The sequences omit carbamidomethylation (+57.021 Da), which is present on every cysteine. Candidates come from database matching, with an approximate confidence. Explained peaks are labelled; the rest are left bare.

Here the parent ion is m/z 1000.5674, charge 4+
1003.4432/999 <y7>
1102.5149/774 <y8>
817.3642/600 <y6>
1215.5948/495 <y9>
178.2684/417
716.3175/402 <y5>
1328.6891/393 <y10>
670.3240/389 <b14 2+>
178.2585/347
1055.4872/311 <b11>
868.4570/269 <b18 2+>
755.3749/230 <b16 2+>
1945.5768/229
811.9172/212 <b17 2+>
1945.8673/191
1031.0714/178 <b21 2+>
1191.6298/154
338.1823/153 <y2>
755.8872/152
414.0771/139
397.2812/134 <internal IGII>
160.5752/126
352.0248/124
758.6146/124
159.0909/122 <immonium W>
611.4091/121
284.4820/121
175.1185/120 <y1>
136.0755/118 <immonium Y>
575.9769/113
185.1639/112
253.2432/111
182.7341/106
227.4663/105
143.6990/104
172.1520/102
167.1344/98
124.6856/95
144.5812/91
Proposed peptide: AAGGQGHFTEVLNGIGIILLVLVIATLLLVWTACFYR (0.90)
Modifications: only the fixed ones
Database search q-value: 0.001
Precursor neutral mass: 3998.240 Da

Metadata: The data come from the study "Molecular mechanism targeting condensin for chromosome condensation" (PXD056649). The sample material stems from Saccharomyces cerevisiae. Crosslinking mass spectrometry of recombinant budding yeast proteins to map how the shugoshin Sgo1 binds the condensin subunit Ycg1. Full-length Sgo1 with the condensin holo-complex, and an Sgo1 fragment (350-590) with a Ycg1-Brn1 subcomplex, were crosslinked with BS3 or EDC and the crosslinked bands were digested and analysed. Sample conditions: material: recombinant full-length Sgo1 with condensin holo-complex; treatment: BS3 crosslinking; extract: gel band, GluC then trypsin digest. Cleaved with trypsin. The experiment used Orbitrap Fusion Lumos as its mass spectrometer.